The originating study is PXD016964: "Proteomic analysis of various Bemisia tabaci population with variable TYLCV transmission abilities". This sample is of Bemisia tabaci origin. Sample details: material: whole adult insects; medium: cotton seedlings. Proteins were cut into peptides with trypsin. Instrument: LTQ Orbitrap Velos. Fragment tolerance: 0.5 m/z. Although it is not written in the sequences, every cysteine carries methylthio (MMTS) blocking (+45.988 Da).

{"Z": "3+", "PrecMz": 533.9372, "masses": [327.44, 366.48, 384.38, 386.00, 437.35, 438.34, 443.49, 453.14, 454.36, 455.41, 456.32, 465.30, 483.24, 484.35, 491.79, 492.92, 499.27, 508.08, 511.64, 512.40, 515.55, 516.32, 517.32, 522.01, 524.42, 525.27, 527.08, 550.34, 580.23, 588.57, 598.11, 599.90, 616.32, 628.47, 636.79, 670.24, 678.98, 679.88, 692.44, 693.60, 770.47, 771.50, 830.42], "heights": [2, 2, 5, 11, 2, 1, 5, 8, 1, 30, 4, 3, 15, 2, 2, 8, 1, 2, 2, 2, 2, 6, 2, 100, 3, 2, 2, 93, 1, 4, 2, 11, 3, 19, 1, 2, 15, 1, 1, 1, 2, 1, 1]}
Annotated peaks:
mz,ion
386.00,y6(2+)
443.49,y7(2+)
453.14,y12(3+)
455.41,b9-H2O(2+)
483.24,b5-H2O
484.35,b5-H2O M+1
492.92,y8(2+)
550.34,y9(2+)
599.90,y10(2+)
616.32,b6
628.47,y11(2+)
678.98,y12(2+)
Proposed peptides:
  ENTGVDVDPEQLRK	very high
Modified residues: none | Molecular formula: C66H110N20O26 | Monoisotopic mass: 1598.7900 Da | Share of listed intensity explained: 58% | Species: Bemisia tabaci | Precursor neutral mass: 1598.790 Da